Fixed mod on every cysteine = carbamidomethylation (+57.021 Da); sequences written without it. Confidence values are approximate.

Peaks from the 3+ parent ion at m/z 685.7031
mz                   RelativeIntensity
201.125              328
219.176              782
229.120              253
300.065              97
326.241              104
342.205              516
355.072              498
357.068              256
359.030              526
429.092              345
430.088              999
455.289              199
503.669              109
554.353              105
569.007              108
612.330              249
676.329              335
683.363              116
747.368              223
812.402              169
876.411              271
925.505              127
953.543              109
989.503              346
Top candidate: DILIVVGNEIIEAPM(ox)AWR
Confidence: very strong, 99%
Next best: nothing close
Elemental formula: C93H151N23O27S
Theoretical neutral mass: 2054.0870 Da
Mass error: +0.2 ppm
Share of listed intensity explained: 43%
From protein: Glycine amidinotransferase, mitochondrial (GATM, P50440)
Residues: 170-187
Organism: Homo sapiens
Measured neutral mass: 2054.087 Da
Assigned peaks: b3 at 342.205, y8 at 989.503, y5 at 676.329, a2 at 201.125, y7 at 876.411, b2 at 229.120, y5-64 at 612.330, y6 at 747.368, b4 at 455.289, y6-64 at 683.363, b9 at 953.543, b5 at 554.353

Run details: Source species: Homo sapiens. Recorded for this sample: material: laser-microdissected glomeruli (FFPE kidney biopsy); clinical group: dense deposit disease. Cleavage enzyme: trypsin.